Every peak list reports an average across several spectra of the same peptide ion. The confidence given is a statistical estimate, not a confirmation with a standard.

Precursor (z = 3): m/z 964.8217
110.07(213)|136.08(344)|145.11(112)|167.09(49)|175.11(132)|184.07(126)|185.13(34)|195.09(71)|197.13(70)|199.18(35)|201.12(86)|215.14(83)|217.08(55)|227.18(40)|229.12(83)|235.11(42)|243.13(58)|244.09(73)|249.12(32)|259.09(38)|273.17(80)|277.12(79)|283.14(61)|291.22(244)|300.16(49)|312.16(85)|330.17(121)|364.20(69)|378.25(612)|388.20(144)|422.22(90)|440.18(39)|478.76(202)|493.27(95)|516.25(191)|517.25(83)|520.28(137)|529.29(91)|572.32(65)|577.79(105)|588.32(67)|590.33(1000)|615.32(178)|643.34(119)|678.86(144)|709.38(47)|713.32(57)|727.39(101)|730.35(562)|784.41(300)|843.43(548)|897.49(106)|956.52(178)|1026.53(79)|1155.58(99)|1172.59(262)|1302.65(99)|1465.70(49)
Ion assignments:
m/z 110.07: imm(H)
m/z 136.08: imm(Y)
m/z 145.11: whole tag
m/z 167.09: int GH-CO
m/z 185.13: int LA
m/z 195.09: int GH
m/z 197.13: int LT-H2O
m/z 199.18: int IL-CO
m/z 201.12: int DI-CO
m/z 215.14: int LT
m/z 217.08: int TD
m/z 227.18: int IL
m/z 229.12: int DI
m/z 235.11: int AY
m/z 243.13: int EI
m/z 244.09: int DQ
m/z 249.12: int FE-CO
m/z 259.09: int EE
m/z 273.17: b1
m/z 277.12: int FE
m/z 291.22: y1
m/z 300.16: int DLA
m/z 312.16: int LTD-H2O
m/z 330.17: int LTD
m/z 364.20: y5^2
m/z 378.25: y2
m/z 388.20: b2
m/z 440.18: int YFE
m/z 493.27: y3
m/z 516.25: b3
m/z 517.25: b3 13C
m/z 572.32: y4-H2O
m/z 590.33: y4
m/z 615.32: b4
m/z 709.38: y5-H2O
m/z 713.32: b5-NH3
m/z 727.39: y5
m/z 730.35: b5
m/z 784.41: y6
m/z 843.43: b6
m/z 897.49: y7
m/z 956.52: b7
m/z 1026.53: y8
m/z 1155.58: y9
m/z 1172.59: b9
m/z 1302.65: y10
m/z 1465.70: y11
Candidate: [+144.1021]-QDQVDILTDLAAYFEEIGHPDSK[+144.1021]
Confidence: high, 99%
PTMs: an iTRAQ 4-plex tag on the N-terminus and an iTRAQ 4-plex tag on K23 | Monoisotopic mass: 2891.4433 Da

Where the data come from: This one is from Plasmodium falciparum. Precursors were fragmented using HCD.